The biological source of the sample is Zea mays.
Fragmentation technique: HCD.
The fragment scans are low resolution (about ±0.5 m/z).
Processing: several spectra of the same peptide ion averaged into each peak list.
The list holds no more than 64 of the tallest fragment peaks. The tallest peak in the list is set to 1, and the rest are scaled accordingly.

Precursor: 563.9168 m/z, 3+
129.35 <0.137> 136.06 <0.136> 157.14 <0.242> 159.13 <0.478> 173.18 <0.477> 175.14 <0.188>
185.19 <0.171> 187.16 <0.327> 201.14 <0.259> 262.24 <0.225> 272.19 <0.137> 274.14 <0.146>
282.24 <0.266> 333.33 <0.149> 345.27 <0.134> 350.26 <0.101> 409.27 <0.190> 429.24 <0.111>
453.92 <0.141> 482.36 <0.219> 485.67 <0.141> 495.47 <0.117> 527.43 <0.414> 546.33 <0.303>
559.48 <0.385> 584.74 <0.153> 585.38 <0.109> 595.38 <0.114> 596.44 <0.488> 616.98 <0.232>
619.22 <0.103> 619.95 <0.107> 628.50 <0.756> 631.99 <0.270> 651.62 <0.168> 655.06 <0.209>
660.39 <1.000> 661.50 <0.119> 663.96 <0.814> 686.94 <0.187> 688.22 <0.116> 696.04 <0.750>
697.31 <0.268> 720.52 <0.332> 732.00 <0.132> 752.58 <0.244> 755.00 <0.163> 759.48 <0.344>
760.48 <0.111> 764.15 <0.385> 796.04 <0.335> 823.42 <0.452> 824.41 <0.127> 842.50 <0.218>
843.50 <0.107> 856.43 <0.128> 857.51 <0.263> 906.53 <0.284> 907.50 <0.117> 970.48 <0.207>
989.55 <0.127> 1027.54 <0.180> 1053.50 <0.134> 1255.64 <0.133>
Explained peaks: 175.14: y1 +R; 262.24: y2 +S; 409.27: y3 +M[Oxidation]; 546.33: y4 +H; 660.39: y5 +N; 823.42: y6 +Y; 970.48: y7 +M[Oxidation]; 485.67: y7++; 559.48: y8++ +F; 616.98: y9++ +D; 696.04: y11++ +AS; 752.58: y12++ +L; 796.04: y13++ +S; 187.16: b2 +VS; 720.52: b7; 157.14: y1-H2O; 686.94: y11-H2O++; 282.24: b3-H2O; 159.13: a2; 272.19: a3; 136.06: immonium Y; 661.50: y5 iso1; 824.41: y6 iso1
Interpretation: VSLASDFM[Oxidation]YNHM[Oxidation]SR
Confidence in the match: 99%
Molecular formula: C71H108N20O24S2; Calculated monoisotopic mass: 1688.7287 Da; Residues the ladder does not order: A4-S5